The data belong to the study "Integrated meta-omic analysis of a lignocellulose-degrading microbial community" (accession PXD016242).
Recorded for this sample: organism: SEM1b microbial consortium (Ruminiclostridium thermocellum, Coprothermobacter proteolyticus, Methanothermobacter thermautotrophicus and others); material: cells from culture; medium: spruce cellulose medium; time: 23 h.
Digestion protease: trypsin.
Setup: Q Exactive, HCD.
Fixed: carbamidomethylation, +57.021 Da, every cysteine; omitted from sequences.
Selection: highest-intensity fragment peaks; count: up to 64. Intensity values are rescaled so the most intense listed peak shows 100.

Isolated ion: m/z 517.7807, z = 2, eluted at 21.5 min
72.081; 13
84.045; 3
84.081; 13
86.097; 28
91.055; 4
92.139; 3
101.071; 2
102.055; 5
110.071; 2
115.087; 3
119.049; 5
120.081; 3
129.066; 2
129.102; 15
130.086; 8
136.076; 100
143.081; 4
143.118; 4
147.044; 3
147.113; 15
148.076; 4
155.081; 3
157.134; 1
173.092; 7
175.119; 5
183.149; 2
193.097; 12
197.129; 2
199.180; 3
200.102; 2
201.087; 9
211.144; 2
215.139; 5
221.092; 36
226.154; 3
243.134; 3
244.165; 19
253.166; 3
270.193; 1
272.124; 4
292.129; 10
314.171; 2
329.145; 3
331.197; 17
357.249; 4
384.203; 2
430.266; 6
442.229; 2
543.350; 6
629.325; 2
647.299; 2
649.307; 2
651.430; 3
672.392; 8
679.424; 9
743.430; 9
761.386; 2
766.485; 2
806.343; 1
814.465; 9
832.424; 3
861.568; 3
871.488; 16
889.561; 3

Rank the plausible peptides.
1) YGAAEIVSPK (confidence 99%)

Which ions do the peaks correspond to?
72.081 -> immonium V, 84.045 -> immonium E-H2O, 84.081 -> immonium K-NH3, 86.097 -> immonium L/I, 101.071 -> internal GA-CO, 102.055 -> immonium E, 115.087 -> internal AA-CO, 129.066 -> internal GA, 129.102 -> y1-H2O, 130.086 -> y1-NH3, 136.076 -> immonium Y, 143.081 -> internal AA, 147.113 -> y1, 173.092 -> internal AE-CO, 193.097 -> a2, 200.102 -> internal GAA, 201.087 -> internal AE, 215.139 -> internal EI-CO, 221.092 -> b2, 226.154 -> y2-H2O, 243.134 -> internal EI, 244.165 -> y2, 272.124 -> internal AAE, 292.129 -> b3, 314.171 -> y3-NH3, 329.145 -> internal GAAE, 331.197 -> y3, 430.266 -> y4, 543.350 -> y5, 672.392 -> y6, 743.430 -> y7, 814.465 -> y8, 871.488 -> y9

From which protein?
CobW/HypB/UreG nucleotide-binding domain-containing protein (COPRO5265_1089, B5Y9F3, Coprothermobacter proteolyticus), residues 340 to 349.

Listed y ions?
y1, y2, y3, y4, y5, y6, y7, y8 and y9.

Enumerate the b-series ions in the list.
b2 and b3.